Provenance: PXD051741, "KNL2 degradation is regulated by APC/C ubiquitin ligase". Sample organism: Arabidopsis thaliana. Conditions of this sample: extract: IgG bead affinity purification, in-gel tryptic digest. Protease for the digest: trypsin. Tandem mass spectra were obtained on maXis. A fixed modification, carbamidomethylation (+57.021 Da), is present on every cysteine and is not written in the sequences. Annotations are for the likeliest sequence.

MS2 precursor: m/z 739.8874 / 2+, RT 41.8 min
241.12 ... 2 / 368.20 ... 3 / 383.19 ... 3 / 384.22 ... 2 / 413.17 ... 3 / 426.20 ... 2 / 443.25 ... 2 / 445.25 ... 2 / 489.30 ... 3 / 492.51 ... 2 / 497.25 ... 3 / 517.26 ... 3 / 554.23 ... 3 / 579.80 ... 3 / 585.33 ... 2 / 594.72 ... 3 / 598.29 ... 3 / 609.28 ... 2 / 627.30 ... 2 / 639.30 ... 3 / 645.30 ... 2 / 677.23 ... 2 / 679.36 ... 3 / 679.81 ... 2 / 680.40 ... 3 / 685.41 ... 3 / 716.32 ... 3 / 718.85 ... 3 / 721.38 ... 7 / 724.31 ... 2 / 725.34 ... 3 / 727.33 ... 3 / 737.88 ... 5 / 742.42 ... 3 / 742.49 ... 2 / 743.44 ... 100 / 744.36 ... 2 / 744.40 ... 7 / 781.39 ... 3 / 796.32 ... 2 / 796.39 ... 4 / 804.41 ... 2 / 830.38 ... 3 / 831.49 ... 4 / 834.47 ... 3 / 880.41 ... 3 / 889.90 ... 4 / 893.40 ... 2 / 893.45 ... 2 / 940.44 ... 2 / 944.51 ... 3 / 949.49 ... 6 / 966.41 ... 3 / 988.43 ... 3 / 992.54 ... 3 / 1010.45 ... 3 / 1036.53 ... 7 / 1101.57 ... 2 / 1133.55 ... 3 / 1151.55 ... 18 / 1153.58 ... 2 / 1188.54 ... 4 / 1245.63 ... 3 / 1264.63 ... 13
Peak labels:
  721.38 y7
  834.47 y8
  949.49 y9
  1036.53 y10
  1151.55 y11
  1264.63 y12
  443.25 b4
  645.30 b6
  1133.55 y11-H2O
  627.30 b6-H2O
Ranking:
1. TLIDSDLTSSSALR | 90%
PTMs: none; Molecular formula: C61H107N17O25; Calculated monoisotopic mass: 1477.7624 Da; Intensity explained: 20%; Measured neutral mass: 1477.760 Da